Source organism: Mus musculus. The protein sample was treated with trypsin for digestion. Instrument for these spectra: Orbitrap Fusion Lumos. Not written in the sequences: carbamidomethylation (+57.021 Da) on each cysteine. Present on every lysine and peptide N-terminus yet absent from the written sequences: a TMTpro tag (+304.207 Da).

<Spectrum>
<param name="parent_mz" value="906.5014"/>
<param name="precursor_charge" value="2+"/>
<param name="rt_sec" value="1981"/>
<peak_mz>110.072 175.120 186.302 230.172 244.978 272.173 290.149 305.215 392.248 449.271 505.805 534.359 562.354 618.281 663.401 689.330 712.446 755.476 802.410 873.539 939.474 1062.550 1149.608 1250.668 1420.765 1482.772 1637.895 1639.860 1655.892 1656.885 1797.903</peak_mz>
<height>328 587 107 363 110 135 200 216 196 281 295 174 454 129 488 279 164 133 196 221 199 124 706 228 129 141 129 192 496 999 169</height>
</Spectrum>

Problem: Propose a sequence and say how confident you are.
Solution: SGLTPLHLAAQEDR
Estimated confidence: very high, 99%

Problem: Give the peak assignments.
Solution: y1 at 175.12, y2 at 290.15, y5 at 618.28, y6 at 689.33, y7 at 802.41, y8 at 939.47, y10 at 1149.61, y11 at 1250.67, y13 at 1420.77, b1 at 392.25, b2 at 449.27, b3 at 562.35, b4 at 663.40, b6 at 873.54, b7^2+ at 505.81, b13 at 1637.90, a3 at 534.36, imm. H at 110.07, tag ion at 305.22

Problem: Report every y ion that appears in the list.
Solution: y1, y2, y5, y6, y7, y8, y10, y11 and y13.